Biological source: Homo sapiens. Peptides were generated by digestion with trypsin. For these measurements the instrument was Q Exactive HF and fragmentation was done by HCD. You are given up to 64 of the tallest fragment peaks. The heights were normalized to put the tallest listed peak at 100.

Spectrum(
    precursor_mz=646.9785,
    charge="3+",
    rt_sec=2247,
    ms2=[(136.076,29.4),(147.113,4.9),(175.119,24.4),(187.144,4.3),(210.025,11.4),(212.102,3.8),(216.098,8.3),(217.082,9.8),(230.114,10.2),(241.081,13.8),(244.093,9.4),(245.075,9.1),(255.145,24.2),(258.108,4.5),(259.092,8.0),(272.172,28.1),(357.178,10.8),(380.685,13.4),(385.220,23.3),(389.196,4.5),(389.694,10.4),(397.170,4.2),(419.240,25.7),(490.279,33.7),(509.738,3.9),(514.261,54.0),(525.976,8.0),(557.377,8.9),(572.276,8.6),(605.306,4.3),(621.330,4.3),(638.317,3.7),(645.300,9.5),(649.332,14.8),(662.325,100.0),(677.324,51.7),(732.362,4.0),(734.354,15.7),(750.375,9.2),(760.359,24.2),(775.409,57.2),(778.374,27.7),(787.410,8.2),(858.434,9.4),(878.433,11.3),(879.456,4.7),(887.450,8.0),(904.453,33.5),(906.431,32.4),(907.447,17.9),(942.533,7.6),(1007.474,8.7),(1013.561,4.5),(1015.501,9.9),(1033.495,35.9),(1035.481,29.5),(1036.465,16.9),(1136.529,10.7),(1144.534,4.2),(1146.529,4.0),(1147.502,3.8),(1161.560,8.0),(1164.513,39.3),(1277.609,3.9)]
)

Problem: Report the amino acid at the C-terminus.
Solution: It is arginine (R).

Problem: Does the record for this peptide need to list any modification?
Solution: Yes, the peptide has carbamidomethylation on D11.

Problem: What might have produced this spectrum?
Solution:
#1 RLDEYTQEEID[Carbamidomethyl]AFPR, probability 90%

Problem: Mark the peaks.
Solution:
136.076: immonium Y
175.119: y(1)
212.102: int(TQ-H2O)
216.098: int(D[Carbamidomethyl]A-CO)
217.082: int(DE-CO)
230.114: int(TQ)
241.081: int(EE-H2O)
244.093: int(D[Carbamidomethyl]A)
245.075: int(DE)
255.145: y(2)-NH3
258.108: int(QE)
259.092: int(EE)
272.172: y(2)
357.178: int(ID[Carbamidomethyl]A)
380.685: b(6)-H2O²⁺
385.220: b(3)
389.694: b(6)²⁺
419.240: y(3)
490.279: y(4)
514.261: b(4)
572.276: y(9)-H2O²⁺
645.300: y(5)-NH3
649.332: a(5)
662.325: y(5)
677.324: b(5)
750.375: a(6)
760.359: b(6)-H2O
775.409: y(6)
778.374: b(6)
878.433: a(7)
904.453: y(7)
906.431: b(7)
1007.474: a(8)
1033.495: y(8)
1035.481: b(8)
1136.529: a(9)
1144.534: y(9)-NH3
1147.502: b(9)-NH3
1161.560: y(9)
1164.513: b(9)
1277.609: b(10)

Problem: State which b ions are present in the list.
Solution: b3, b4, b5, b6, b7, b8, b9 and b10.